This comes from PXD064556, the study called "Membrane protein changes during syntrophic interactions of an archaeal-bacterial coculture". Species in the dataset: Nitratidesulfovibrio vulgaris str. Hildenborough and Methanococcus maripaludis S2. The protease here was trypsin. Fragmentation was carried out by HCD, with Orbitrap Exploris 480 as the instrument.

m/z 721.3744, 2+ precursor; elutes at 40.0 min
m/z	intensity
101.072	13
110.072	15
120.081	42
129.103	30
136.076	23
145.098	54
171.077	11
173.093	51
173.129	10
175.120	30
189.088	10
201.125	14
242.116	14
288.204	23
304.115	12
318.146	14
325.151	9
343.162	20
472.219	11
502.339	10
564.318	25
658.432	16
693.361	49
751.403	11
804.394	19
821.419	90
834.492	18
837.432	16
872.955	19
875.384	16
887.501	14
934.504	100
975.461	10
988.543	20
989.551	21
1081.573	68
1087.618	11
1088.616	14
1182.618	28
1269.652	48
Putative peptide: TASTFLQEFELR [confident, 99%]
PTMs: none
Elemental formula: C65H100N16O21
Error: +6.5 ppm
Explained intensity: 68%
Species: Nitratidesulfovibrio vulgaris
Neutral mass: 1440.734 Da
Order not fixed by the main ion series: T1-A2, F9-E10
What each peak is: y7 = 934.50, y6 = 821.42, y8 = 1081.57, a2 = 145.10, b2 = 173.09, y5 = 693.36, y10 = 1269.65, immonium F = 120.08, y1 = 175.12, y9 = 1182.62, y4 = 564.32, y2 = 288.20, b4-H2O = 343.16, y6-NH3 = 804.39, b3-H2O = 242.12, immonium Q = 101.07, ST-H2O internal = 171.08, ST internal = 189.09
Likely co-fragmented peptide: M(ox)LVDDLGDVVVTNDGVTILR, 3+, precursor 720.72. Ions: y4 = 502.34, y6 = 658.43, b8 = 875.38, y8 = 887.50, y9 = 988.54, y10 = 1087.62